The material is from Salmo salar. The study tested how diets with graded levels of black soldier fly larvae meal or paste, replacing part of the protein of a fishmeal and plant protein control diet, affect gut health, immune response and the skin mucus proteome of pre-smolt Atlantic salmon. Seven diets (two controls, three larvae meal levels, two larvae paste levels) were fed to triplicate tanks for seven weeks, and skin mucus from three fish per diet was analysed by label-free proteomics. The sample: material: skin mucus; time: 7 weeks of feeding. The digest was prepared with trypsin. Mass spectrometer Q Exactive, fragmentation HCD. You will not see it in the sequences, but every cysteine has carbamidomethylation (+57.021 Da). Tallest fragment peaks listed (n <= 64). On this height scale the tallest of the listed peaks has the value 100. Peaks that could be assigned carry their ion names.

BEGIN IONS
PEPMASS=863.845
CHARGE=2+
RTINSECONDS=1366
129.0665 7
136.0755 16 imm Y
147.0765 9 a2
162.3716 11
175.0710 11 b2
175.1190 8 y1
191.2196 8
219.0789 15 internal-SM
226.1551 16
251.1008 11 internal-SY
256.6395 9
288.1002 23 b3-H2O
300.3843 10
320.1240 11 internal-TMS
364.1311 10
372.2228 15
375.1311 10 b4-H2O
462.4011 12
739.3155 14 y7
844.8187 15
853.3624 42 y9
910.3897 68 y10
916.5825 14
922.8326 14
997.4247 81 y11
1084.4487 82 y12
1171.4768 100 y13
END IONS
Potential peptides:
- SSMSYSSSGGGGGTMSMR (highly likely, 90%)
PTMs: none; Share of listed intensity explained: 78%; Cleavages seen: 8 of 17; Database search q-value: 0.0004; Observed mass: 1725.675 Da; Stretches of unproven order: M3-Y5, G12-M17